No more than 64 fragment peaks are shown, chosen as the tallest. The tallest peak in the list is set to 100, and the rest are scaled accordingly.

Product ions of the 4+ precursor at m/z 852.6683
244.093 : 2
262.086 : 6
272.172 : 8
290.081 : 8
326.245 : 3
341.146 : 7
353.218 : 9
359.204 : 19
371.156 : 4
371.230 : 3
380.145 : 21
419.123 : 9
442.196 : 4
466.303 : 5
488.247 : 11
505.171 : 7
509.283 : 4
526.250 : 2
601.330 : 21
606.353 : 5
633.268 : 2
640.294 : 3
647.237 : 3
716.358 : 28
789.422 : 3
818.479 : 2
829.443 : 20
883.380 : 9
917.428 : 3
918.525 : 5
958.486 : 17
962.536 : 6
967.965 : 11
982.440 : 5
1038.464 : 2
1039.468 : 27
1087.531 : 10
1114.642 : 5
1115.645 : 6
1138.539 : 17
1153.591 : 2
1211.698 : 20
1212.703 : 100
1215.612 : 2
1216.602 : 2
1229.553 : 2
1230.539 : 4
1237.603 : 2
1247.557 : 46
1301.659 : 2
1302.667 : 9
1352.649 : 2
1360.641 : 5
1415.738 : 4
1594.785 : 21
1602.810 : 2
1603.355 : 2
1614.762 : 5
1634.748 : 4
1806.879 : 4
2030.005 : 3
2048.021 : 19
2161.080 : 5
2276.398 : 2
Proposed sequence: TC(cam)NEKPSVLSVHLEPDQLIC(cam)EELDLESPR
Assignment confidence: 99%
PTMs: carbamidomethylation on C2 and carbamidomethylation on C20; Elemental formula: C144H235N39O52S2; Monoisotopic mass: 3406.6385 Da; Precursor mass error: +1.6 ppm; Bonds covered: 17 of 28; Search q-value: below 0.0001; Measured neutral mass: 3406.644 Da
Fragment matches: 244.093 internal NE; 262.086 b2; 272.172 y2; 290.081 internal C(cam)E; 341.146 internal PDQ; 359.204 y3; 419.123 internal C(cam)EE; 488.247 y4; 505.171 b4; 601.330 y5; 633.268 b5; 716.358 y6; 829.443 y7; 958.486 y8; 967.965 b17++; 1087.531 y9; 1215.612 b11; 1229.553 y10-H2O; 1230.539 y10-NH3; 1247.557 y10; 1360.641 y11; 1594.785 b14; 1806.879 b16; 2030.005 b18-H2O; 2048.021 b18; 2161.080 b19

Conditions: The sample was obtained from Schistosoma mansoni. Peptides were generated by digestion with trypsin.